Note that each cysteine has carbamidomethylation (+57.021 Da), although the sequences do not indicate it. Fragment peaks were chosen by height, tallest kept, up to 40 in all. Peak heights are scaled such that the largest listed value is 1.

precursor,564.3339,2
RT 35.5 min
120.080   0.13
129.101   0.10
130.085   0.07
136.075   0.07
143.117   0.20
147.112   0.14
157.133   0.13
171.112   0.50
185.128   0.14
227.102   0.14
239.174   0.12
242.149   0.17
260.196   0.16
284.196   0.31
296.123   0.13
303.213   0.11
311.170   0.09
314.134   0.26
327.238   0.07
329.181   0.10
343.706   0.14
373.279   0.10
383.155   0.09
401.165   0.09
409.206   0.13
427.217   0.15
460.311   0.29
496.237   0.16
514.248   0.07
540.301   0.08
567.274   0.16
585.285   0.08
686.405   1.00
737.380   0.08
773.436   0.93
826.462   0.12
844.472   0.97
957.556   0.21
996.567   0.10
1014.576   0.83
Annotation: 147.11: y1 +K, 260.20: y2 +L, 373.28: y3 +I, 460.31: y4 +S, 686.41: y6 +PE, 343.71: y6++, 773.44: y7 +S, 844.47: y8 +A, 957.56: y9 +L, 1014.58: y10 +G, 171.11: b2 +IG, 284.20: b3 +L, 129.10: y1-H2O, 130.09: y1-NH3, 826.46: y8-H2O, 996.57: y10-H2O, 737.38: b8-H2O, 143.12: a2, 157.13: int. LA-CO, 185.13: int. LA, 227.10: int. PE, 242.15: int. GLA, 296.12: int. SPE-H2O, 314.13: int. SPE, 329.18: int. GLAS, 401.17: int. SPES, 427.22: int. PESI, 540.30: int. PESIL
Peptide call: IGLASPESILK
Match probability: 0.99
Could also be: none in contention
Modifications: none | Calculated monoisotopic mass: 1126.6598 Da | Error: -5.8 ppm | Explained intensity: 86% | Bond coverage: 9 of 10 | Protein match: DNA-directed RNA polymerase subunit beta' (rpoC, A5FIJ4) | Residues: 22-32 | Taxon: Flavobacterium johnsoniae | Precursor neutral mass: 1126.653 Da | Stretches of unproven order: P6-E7

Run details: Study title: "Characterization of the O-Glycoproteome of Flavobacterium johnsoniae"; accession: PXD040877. Source species: Flavobacterium johnsoniae UW101. The sample: strain: UW101; material: soluble fraction; extract: SDS-PAGE gel bands, trypsin digest. Proteins were cut into peptides with trypsin. The instrument was Orbitrap Fusion Lumos.